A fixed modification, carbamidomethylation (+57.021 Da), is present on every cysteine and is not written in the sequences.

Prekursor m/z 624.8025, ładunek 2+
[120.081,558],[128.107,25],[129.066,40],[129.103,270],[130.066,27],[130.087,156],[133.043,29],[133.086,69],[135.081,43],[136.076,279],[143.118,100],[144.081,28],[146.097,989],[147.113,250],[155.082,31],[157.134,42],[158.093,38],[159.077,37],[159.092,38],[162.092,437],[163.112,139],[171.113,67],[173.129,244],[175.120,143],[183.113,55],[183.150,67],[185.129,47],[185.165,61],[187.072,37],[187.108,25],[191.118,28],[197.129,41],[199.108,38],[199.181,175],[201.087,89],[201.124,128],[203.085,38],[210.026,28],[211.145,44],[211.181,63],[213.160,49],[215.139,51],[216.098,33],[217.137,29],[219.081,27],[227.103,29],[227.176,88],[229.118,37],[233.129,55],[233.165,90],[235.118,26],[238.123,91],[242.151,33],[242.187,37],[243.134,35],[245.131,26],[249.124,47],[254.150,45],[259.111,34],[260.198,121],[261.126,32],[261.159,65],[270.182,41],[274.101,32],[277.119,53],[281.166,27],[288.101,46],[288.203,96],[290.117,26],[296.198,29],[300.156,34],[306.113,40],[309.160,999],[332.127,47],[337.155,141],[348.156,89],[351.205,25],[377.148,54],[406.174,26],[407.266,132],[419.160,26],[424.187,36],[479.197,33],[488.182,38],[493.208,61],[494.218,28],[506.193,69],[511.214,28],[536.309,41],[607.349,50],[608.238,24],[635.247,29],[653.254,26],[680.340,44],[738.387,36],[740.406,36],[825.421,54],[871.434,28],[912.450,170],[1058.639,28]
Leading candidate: (+26)-YFSSMAEFLK [0.90]
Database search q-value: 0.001; Organism: Homo sapiens; Neutral mass: 1247.590 Da; Order taken from the database: Y1-F2
What each peak is: 120.081 (imm. F), 129.103 (y1-H2O), 130.087 (y1-NH3), 136.076 (imm. Y), 147.113 (y1), 162.092 (a1), 242.187 (y2-H2O), 260.198 (y2), 288.101 (int SSM-H2O), 290.117 (int SMA), 306.113 (int SSM), 309.160 (a2), 332.127 (int MAE), 337.155 (b2), 348.156 (int AEF), 377.148 (int SSMA), 406.174 (b3-H2O), 407.266 (y3), 419.160 (int SMAE), 424.187 (b3), 479.197 (int MAEF), 493.208 (b4-H2O), 511.214 (b4), 536.309 (y4), 607.349 (y5), 738.387 (y6), 825.421 (y7), 912.450 (y8)

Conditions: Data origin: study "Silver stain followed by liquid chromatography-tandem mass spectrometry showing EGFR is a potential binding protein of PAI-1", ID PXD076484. Source organism: Homo sapiens. Protease: trypsin. Fragmentation by HCD; spectra measured on Q Exactive Plus.